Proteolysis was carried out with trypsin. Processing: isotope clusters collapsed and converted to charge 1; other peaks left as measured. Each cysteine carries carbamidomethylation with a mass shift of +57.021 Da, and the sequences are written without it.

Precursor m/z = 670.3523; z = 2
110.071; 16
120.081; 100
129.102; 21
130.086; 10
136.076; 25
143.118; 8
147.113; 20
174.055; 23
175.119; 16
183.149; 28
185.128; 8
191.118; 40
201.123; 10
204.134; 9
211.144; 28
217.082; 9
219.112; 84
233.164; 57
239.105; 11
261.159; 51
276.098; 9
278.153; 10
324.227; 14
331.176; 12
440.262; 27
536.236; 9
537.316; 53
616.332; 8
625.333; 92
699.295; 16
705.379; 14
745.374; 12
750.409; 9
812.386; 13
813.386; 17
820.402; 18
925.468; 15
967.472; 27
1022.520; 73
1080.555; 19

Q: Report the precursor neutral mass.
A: In daltons, 1338.690, from (m/z − 1.00728) × 2.

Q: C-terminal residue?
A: Lysine, written K.

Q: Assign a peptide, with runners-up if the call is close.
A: FAVPLLYEEMK, 99%

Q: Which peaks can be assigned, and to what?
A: 147.113 -> y1, 278.153 -> y2, 536.236 -> y4, 699.295 -> y5, 812.386 -> y6, 925.468 -> y7, 1022.520 -> y8, 219.112 -> b2, 129.102 -> y1-H2O, 130.086 -> y1-NH3, 191.118 -> a2, 324.227 -> int(PLL), 616.332 -> int(PLLYE), 745.374 -> int(PLLYEE), 120.081 -> imm. F, 136.076 -> imm. Y

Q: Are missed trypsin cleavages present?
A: None present.

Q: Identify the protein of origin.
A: SFRICE_002659 (SFRICE_002659, A0A2H1W5M2, Spodoptera frugiperda), residues 421 to 431; the same sequence is also encoded elsewhere (other genes: 1).